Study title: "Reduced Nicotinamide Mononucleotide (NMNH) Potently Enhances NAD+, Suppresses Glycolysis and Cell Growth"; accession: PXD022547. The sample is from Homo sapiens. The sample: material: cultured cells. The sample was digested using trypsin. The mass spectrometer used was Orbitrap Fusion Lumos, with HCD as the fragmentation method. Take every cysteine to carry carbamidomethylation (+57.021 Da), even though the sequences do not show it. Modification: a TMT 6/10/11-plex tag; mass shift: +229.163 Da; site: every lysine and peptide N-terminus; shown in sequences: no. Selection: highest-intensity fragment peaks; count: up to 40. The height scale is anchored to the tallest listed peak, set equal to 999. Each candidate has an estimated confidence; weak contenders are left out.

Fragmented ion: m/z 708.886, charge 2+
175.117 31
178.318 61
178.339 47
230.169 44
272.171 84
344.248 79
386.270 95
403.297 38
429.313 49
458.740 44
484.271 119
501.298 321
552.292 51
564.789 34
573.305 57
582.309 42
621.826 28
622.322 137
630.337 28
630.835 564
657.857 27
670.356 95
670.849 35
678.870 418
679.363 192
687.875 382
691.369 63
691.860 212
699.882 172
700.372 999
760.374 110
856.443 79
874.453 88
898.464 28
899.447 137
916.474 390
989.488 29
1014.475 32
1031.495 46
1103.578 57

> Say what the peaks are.
| m/z | ion |
|---|---|
| 175.117 | y1 |
| 230.169 | intact tag |
| 272.171 | y2 |
| 386.270 | b1 |
| 458.740 | y7^2+ |
| 484.271 | b2-NH3 |
| 501.298 | b2 |
| 564.789 | b7-NH3^2+ |
| 573.305 | b7^2+ |
| 621.826 | b8^2+ |
| 699.882 | p-H2O^2+ |
| 700.372 | p-NH3^2+ |
| 899.447 | y7-NH3 |
| 916.474 | y7 |
| 989.488 | b6 |
| 1014.475 | y8-NH3 |
| 1031.495 | y8 |

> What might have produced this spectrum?
RDPNNYRPR
Posterior probability: 99%
Alternatives: none

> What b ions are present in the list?
b1, b2, b6, b7 and b8.

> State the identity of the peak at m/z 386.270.
Peak at m/z 386.270, assigned b1: the first residue (R), charge 1+.